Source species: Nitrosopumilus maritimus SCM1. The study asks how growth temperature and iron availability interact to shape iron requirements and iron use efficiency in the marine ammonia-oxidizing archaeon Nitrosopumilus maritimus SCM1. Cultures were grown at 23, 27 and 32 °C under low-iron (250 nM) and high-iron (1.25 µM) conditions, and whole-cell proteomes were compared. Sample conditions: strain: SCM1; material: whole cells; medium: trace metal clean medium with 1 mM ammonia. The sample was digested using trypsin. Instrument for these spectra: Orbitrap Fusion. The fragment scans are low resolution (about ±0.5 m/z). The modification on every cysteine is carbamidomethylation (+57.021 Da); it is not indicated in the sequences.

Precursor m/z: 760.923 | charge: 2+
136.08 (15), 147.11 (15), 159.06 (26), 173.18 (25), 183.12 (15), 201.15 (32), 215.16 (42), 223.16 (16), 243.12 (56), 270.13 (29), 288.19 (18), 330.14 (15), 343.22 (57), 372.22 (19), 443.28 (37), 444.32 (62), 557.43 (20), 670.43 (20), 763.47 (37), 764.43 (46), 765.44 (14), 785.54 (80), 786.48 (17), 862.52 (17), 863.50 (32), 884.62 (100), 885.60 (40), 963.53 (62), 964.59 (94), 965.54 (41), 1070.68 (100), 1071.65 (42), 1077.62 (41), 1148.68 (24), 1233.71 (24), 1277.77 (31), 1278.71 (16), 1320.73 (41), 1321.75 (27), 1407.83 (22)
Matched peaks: 147.11: y1 +K | 343.22: y3 +PV | 444.32: y4 +T | 557.43: y5 +I | 670.43: y6 +L | 785.54: y7 +D | 884.62: y8 +V | 443.28: y8^2+ | 1070.68: y9 +W | 1233.71: y10 +Y | 1320.73: y11 +S | 1407.83: y12 +S | 201.15: b2 +LS | 288.19: b3 +S | 964.59: b8 | 1077.62: b9 +I | 183.12: b2-H2O | 270.13: b3-H2O | 173.18: a2 | 136.08: imm Y | 159.06: imm W | 786.48: y7 isotope | 885.60: y8 isotope | 965.54: b8 isotope | 1071.65: y9 isotope | 1321.75: y11 isotope
Peptide: LSSYWVDLITPVK, probability 99%
Elemental formula: C73H113N15O20
Calculated monoisotopic mass: 1519.8286 Da
Share of listed intensity explained: 71%
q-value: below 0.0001
Organism: Nitrosopumilus maritimus
Order not shown by the fragments: P11-V12